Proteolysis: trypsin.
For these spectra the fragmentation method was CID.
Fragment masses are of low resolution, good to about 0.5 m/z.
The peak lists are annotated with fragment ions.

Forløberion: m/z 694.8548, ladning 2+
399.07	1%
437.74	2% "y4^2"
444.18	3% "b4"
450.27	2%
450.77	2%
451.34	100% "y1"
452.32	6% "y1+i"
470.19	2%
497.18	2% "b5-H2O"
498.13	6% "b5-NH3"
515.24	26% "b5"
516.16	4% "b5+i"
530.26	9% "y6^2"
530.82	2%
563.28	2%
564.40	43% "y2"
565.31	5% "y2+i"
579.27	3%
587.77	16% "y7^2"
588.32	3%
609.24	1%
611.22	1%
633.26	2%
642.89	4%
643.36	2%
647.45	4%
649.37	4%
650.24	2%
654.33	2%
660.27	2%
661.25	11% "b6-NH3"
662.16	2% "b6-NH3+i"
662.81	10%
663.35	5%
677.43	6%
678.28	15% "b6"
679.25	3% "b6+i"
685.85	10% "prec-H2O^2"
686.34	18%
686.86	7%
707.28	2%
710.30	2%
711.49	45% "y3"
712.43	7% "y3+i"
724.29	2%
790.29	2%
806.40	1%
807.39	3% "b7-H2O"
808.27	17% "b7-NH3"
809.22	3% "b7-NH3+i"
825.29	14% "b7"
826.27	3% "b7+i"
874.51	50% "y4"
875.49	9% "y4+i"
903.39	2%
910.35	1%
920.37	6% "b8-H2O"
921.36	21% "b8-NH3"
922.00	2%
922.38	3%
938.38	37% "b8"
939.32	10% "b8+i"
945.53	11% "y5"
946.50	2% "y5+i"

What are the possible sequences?
DVDNAYM(ox)IK(tmtpro) (firm)

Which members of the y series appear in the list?
y1, y2, y3, y4, y5, y6 and y7.

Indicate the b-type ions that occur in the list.
b4, b5, b6, b7 and b8.